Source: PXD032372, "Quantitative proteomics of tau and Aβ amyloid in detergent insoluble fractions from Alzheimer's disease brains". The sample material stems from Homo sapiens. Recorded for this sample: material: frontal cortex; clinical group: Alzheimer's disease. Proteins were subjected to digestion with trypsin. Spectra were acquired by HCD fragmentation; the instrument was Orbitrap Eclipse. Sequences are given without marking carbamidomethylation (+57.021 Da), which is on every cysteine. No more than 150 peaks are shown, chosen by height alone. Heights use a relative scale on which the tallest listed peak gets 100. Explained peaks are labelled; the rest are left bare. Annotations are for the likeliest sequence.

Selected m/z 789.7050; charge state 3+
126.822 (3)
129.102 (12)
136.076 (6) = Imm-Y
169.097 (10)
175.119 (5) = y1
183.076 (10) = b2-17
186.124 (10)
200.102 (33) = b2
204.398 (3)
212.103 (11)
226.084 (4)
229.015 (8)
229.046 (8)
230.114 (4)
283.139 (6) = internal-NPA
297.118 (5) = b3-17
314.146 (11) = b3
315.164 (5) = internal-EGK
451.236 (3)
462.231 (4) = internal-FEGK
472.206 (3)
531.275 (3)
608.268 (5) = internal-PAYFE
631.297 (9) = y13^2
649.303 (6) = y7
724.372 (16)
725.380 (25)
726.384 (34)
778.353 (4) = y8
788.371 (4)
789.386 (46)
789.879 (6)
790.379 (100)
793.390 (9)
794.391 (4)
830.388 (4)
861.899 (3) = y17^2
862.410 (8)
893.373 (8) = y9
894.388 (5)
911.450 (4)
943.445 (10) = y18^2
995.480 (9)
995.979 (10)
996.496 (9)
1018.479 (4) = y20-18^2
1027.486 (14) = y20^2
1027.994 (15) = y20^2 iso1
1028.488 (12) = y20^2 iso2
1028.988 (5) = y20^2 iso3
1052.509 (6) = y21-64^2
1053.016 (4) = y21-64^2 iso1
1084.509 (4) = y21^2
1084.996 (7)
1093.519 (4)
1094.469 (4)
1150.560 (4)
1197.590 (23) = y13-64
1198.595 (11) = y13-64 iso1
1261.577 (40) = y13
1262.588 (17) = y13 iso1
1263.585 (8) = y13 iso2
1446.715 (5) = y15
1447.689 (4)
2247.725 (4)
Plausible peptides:
#1 AQNPAYFEGKPASLDEGAM[Oxidation]AGAR 90%
Calculated monoisotopic mass: 2366.0961 Da | Precursor error: -1.2 ppm | Share of listed intensity explained: 43% | Organism: Homo sapiens | Observed mass: 2366.093 Da